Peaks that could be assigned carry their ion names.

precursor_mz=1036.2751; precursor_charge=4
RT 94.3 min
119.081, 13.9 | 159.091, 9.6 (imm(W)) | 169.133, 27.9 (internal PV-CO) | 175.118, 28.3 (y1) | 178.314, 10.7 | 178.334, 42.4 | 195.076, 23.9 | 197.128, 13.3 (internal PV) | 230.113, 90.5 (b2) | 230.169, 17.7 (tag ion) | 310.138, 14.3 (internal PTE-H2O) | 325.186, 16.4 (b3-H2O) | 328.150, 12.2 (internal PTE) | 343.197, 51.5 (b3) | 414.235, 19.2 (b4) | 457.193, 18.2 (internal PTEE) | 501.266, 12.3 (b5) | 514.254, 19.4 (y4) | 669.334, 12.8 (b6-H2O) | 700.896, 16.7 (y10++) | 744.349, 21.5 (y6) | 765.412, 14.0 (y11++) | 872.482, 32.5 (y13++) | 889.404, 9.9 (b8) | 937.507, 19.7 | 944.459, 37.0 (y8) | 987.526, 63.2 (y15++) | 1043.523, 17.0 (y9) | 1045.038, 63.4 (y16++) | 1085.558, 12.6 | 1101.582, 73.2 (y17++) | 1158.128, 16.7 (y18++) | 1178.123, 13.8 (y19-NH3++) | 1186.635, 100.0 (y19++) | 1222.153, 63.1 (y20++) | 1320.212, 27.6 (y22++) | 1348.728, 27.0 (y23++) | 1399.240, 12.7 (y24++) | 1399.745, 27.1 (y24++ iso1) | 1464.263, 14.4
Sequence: TQLASWSDPTEETGPVAGILDTETLEK[TMT6plex]VSITEAMHR
P(correct): 0.99
PTMs: a TMT 6/10/11-plex tag on K27 | Calculated mass: 4141.0728 Da | Mass error: -0.4 ppm | Protein: Plectin (PLEC, Q15149) | Precursor neutral mass: 4141.071 Da

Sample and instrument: Organism of origin: Homo sapiens. Conditions of this sample: material: cultured cells. Enzyme: trypsin. The fragmentation method was HCD, and the measurements were made on Orbitrap Fusion Lumos.